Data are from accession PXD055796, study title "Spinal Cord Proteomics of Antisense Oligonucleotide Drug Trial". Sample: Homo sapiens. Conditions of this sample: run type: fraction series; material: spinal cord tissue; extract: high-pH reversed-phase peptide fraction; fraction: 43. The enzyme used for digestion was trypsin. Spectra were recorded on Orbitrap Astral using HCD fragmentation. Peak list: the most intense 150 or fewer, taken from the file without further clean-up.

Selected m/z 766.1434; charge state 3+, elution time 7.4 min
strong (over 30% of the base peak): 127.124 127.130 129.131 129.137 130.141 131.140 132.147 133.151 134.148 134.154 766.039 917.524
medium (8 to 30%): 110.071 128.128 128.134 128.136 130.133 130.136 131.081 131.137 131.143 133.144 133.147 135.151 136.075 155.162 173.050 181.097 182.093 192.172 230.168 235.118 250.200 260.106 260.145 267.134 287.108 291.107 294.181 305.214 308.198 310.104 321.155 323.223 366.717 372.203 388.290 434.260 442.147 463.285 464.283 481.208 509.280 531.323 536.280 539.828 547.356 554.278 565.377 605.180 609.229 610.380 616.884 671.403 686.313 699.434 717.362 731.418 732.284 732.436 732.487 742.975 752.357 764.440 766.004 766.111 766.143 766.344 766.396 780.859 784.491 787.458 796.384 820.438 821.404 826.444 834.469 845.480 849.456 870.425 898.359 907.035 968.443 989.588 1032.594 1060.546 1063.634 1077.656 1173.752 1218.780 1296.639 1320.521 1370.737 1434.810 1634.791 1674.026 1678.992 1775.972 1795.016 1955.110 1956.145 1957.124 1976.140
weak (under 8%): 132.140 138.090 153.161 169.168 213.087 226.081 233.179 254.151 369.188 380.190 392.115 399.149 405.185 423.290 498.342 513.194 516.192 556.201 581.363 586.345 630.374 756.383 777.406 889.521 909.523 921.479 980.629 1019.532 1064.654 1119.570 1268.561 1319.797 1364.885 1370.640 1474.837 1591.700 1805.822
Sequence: [TMTpro]-GTPINK[TMTpro]PPVLGYK[TMTpro] 0.90
Modifications: a TMTpro tag on the N-terminus, a TMTpro tag on K6 and a TMTpro tag on K13
Theoretical neutral mass: 2295.4136 Da
Error: -2.3 ppm
Backbone bonds with an ion: 5 of 12
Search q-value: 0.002
Taxon: Homo sapiens
Precursor neutral mass: 2295.408 Da
Residues whose order the peaks leave open: G1-T2, P3-N5, P7-V9, G11-K13
Matched peaks: reporter 127.12 | reporter 127.13 | reporter 128.13 | reporter 128.13 | reporter 128.14 | reporter 129.13 | reporter 129.14 | reporter 130.13 | reporter 130.14 | reporter 130.14 | reporter 131.14 | reporter 131.14 | reporter 131.14 | reporter 132.14 | reporter 132.15 | reporter 133.14 | reporter 133.15 | reporter 133.15 | reporter 134.15 | reporter 134.15 | reporter 135.15 | Imm-Y 136.08 | tag ion 305.21 | b2+ 463.29 | b6++ 610.38 | y3+ 671.40 | parent+++ 766.14 | y4+ 784.49 | b5+ 787.46 | y7+ 1077.66